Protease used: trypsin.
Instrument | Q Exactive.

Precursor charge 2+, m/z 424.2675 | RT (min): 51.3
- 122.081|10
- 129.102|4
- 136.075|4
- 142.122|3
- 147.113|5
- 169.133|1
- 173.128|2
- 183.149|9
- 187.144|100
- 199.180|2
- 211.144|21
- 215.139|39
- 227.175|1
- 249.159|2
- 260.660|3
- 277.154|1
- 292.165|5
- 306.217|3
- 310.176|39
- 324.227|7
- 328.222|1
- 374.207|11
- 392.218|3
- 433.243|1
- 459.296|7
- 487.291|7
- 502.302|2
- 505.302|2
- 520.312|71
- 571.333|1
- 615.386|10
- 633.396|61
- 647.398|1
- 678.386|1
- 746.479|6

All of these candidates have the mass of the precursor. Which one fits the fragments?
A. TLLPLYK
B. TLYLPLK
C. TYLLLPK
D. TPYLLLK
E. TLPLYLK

A; TLLPLYK.

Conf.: firm
Annotation:
147.113	y1
310.176	y2
520.312	y4
260.660	y4^2
633.396	y5
746.479	y6
215.139	b2
328.222	b3
129.102	y1-18
292.165	y2-18
502.302	y4-18
187.144	a2
183.149	int(LP-28)
199.180	int(LL-28)
211.144	int(LP)
227.175	int(LL)
249.159	int(LY-28)
277.154	int(LY)
324.227	int(LLP)
374.207	int(PLY)
487.291	int(LPLY)
136.075	Imm-Y